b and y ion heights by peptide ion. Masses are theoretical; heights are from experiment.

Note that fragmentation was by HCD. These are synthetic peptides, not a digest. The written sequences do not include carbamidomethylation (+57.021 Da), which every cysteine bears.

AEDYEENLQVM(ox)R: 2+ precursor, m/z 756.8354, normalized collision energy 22
175.119|26.0 "y(1)"
201.087|35.0 "b(2)"
316.114|62.0 "b(3)"
322.154|59.0 "y(2)"
421.223|74.0 "y(3)"
479.177|27.0 "b(4)"
517.750|4.0 "y(8)++"
549.281|100.0 "y(4)"
599.282|21.0 "y(9)++"
608.220|37.0 "b(5)"
656.796|32.0 "y(10)++"
662.365|40.0 "y(5)"
721.317|6.0 "y(11)++"
737.262|24.0 "b(6)"
776.408|63.0 "y(6)"
851.305|13.0 "b(7)"
905.451|77.0 "y(7)"
964.389|29.0 "b(8)"
1034.494|61.0 "y(8)"
1092.448|16.0 "b(9)"
1191.516|13.0 "b(10)"
1197.557|19.0 "y(9)"
1312.584|27.0 "y(10)"
1338.552|6.0 "b(11)"

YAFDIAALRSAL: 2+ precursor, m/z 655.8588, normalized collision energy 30
132.102|3.0 "y(1)"
203.139|1.0 "y(2)"
235.108|58.0 "b(2)"
382.176|6.0 "b(3)"
407.761|1.0 "y(8)++"
446.272|14.0 "y(4)"
497.203|28.0 "b(4)"
511.277|2.0 "b(9)++"
554.793|1.0 "b(10)++"
559.356|17.0 "y(5)"
610.287|4.0 "b(5)"
630.393|40.0 "y(6)"
681.324|2.0 "b(6)"
701.430|100.0 "y(7)"
752.361|2.0 "b(7)"
814.515|34.0 "y(8)"
929.541|40.0 "y(9)"
1021.547|3.0 "b(9)"
1076.610|37.0 "y(10)"
1147.647|10.0 "y(11)"
1179.616|1.0 "b(11)"

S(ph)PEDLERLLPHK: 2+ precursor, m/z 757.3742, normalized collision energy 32
147.113|26.0 "y(1)"
284.172|21.0 "y(2)"
381.224|100.0 "y(3)"
494.309|8.0 "y(4)"
503.314|11.0 "y(8)++"
560.827|17.0 "y(9)++"
625.349|12.0 "y(10)++"
673.875|96.0 "y(11)++"
684.321|6.0 "b(11)++"
763.494|8.0 "y(6)"
892.536|8.0 "y(7)"
1005.620|8.0 "y(8)"
1120.647|26.0 "y(9)"
1133.524|27.0 "b(9)"

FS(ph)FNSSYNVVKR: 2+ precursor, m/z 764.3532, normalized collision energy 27
175.119|44.0 "y(1)"
303.214|25.0 "y(2)"
402.282|37.0 "y(3)"
476.764|11.0 "y(8)++"
501.351|13.0 "y(4)"
533.786|30.0 "y(9)++"
607.320|50.0 "y(10)++"
615.394|42.0 "y(5)"
778.457|53.0 "y(6)"
865.489|76.0 "y(7)"
952.521|93.0 "y(8)"
1066.564|100.0 "y(9)"
1213.632|7.0 "y(10)"

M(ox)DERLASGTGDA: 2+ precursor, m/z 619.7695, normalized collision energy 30
205.082|51.0 "y(2)"
262.103|29.0 "y(3)"
263.070|68.0 "b(2)"
363.151|18.0 "y(4)"
366.671|7.0 "b(6)++"
392.112|74.0 "b(3)"
410.187|12.0 "b(7)++"
420.173|12.0 "y(5)"
438.698|9.0 "b(8)++"
489.221|26.0 "b(9)++"
507.205|16.0 "y(6)"
517.732|6.0 "b(10)++"
548.213|16.0 "b(4)"
575.246|16.0 "b(11)++"
578.242|6.0 "y(7)"
661.297|27.0 "b(5)"
732.334|100.0 "b(6)"
819.367|52.0 "b(7)"
847.427|46.0 "y(9)"
876.388|51.0 "b(8)"
976.469|23.0 "y(10)"
977.436|49.0 "b(9)"
1034.457|28.0 "b(10)"
1091.496|10.0 "y(11)"
1149.484|9.0 "b(11)"

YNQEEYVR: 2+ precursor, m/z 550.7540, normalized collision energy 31
175.119|33.0 "y(1)"
274.187|21.0 "y(2)"
278.114|43.0 "b(2)"
406.172|8.0 "b(3)"
412.201|5.0 "y(6)++"
437.251|40.0 "y(3)"
469.222|10.0 "y(7)++"
535.215|3.0 "b(4)"
566.293|61.0 "y(4)"
664.257|1.0 "b(5)"
695.336|71.0 "y(5)"
823.394|100.0 "y(6)"
937.437|40.0 "y(7)"

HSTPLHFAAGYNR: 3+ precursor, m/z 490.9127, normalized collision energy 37
175.119|21.0 "y(1)"
212.103|2.0 "b(4)++"
225.098|30.0 "b(2)"
289.162|3.0 "y(2)"
326.146|19.0 "b(3)"
337.174|41.0 "b(6)++"
410.709|8.0 "b(7)++"
423.199|3.0 "b(4)"
446.227|3.0 "b(8)++"
452.225|5.0 "y(3)"
468.228|15.0 "y(8)++"
509.247|22.0 "y(4)"
510.257|7.0 "b(10)++"
536.283|81.0 "b(5)"
573.296|4.0 "y(10)++"
580.284|53.0 "y(5)"
651.321|100.0 "y(6)"
673.342|7.0 "b(6)"
798.389|88.0 "y(7)"
935.448|15.0 "y(8)"
1048.532|3.0 "y(9)"
1145.585|3.0 "y(10)"

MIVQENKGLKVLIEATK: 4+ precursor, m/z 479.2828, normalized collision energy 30
147.113|64.0 "y(1)"
245.132|82.0 "b(2)"
248.160|35.0 "y(2)"
281.166|10.0 "y(5)++"
319.198|54.0 "y(3)"
344.200|15.0 "b(3)"
448.240|93.0 "y(4)"
524.310|33.0 "y(14)+++"
536.342|44.0 "y(10)++"
557.333|68.0 "y(15)+++"
561.324|81.0 "y(5)"
571.324|8.0 "b(10)++"
601.301|12.0 "b(5)"
620.858|10.0 "b(11)++"
657.411|41.0 "y(12)++"
674.408|68.0 "y(6)"
677.400|11.0 "b(12)++"
721.932|85.0 "y(13)++"
773.477|42.0 "y(7)"
785.962|100.0 "y(14)++"
835.496|37.0 "y(15)++"

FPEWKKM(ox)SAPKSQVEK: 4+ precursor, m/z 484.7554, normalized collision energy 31
147.113|25.0 "y(1)"
245.128|8.0 "b(2)"
276.155|6.0 "y(2)"
295.661|2.0 "y(5)++"
374.171|2.0 "b(3)"
375.224|7.0 "y(3)"
408.235|17.0 "y(7)++"
416.892|3.0 "y(11)+++"
449.569|1.0 "b(11)+++"
459.590|4.0 "y(12)+++"
487.269|8.0 "y(9)++"
503.282|3.0 "y(4)"
521.617|27.0 "y(13)+++"
554.289|8.0 "b(14)+++"
560.787|7.0 "y(10)++"
561.276|4.0 "b(9)++"
564.631|26.0 "y(14)+++"
590.314|14.0 "y(5)"
596.982|100.0 "y(15)+++"
624.834|10.0 "y(11)++"
673.850|2.0 "b(11)++"
688.882|8.0 "y(12)++"
718.409|3.0 "y(6)"
781.922|10.0 "y(13)++"
815.462|13.0 "y(7)"
830.929|2.0 "b(14)++"
846.443|4.0 "y(14)++"

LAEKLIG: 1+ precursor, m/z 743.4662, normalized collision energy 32
185.128|26.0 "b(2)"
314.171|26.0 "b(3)"
430.302|13.0 "y(4)"
442.266|38.0 "b(4)"
555.350|100.0 "b(5)"
559.345|5.0 "y(5)"
668.434|40.0 "b(6)"

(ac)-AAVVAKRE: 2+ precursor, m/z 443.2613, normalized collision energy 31
185.092|27.0 "b(2)"
284.160|32.0 "b(3)"
301.685|21.0 "y(5)++"
304.162|5.0 "y(2)"
351.219|19.0 "y(6)++"
369.735|2.0 "b(7)++"
383.229|5.0 "b(4)"
386.737|21.0 "y(7)++"
432.257|12.0 "y(3)"
503.294|54.0 "y(4)"
602.362|100.0 "y(5)"
701.430|21.0 "y(6)"
772.468|9.0 "y(7)"

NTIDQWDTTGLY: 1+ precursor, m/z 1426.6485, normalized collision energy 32
216.098|100.0 "b(2)"
329.182|55.0 "b(3)"
444.209|75.0 "b(4)"
572.267|52.0 "b(5)"
758.347|47.0 "b(6)"
873.374|14.0 "b(7)"